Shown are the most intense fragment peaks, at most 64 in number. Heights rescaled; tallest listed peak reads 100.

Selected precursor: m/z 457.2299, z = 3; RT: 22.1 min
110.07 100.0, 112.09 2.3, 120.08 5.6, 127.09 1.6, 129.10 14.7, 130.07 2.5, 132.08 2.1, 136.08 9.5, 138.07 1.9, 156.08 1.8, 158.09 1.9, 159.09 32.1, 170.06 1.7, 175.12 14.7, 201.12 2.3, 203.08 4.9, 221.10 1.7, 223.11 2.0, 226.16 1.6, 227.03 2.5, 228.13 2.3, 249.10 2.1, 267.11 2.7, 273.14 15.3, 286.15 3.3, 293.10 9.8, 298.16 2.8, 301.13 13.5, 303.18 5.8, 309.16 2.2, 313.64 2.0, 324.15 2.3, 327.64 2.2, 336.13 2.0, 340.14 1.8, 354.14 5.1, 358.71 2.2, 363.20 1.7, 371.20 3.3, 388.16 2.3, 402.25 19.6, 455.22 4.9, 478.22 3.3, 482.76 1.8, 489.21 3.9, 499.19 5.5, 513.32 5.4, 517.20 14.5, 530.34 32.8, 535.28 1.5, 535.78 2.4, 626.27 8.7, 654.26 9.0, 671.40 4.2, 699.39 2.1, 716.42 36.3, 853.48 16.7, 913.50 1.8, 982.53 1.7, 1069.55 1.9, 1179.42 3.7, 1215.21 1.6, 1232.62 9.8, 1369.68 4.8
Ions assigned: immonium H (110.07), immonium R-NH3 (112.09), immonium Y (136.08), y1-NH3 (158.09), immonium W (159.09), y1 (175.12), internal VQ (228.13), internal EH-H2O (249.10), internal EH (267.11), a2 (273.14), y2-NH3 (286.15), b2 (301.13), y2 (303.18), internal HW (324.15), b5++ (327.64), internal SEH-H2O (336.13), internal SEH (354.14), y5++ (358.71), b3 (388.16), y3 (402.25), y7-H2O++ (482.76), a4 (489.21), b4-H2O (499.19), y4-NH3 (513.32), b4 (517.20), y4 (530.34), y8++ (535.28), a5 (626.27), b5 (654.26), y5-NH3 (699.39), y5 (716.42), y6 (853.48), y7 (982.53), y8 (1069.55), y9 (1232.62), parent (1369.68)
Proposed sequence: HYSEHWKVQR (0.99)
Formula: C62H88N20O16; Theoretical neutral mass: 1368.6687 Da; Error: -0.6 ppm; Matched intensity: 81%; Backbone bonds with an ion: 9 of 9; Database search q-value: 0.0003; Taxon: Homo sapiens; Measured neutral mass: 1368.668 Da

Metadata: Sample from Homo sapiens. Conditions of this sample: material: lung tumor tissue; clinical group: non-small cell lung carcinoma; extract: MHC class I immunoprecipitation (W6/32), eluted peptides. No enzymatic digestion preceded the measurement of these peptides. Spectra were acquired on orbitrap.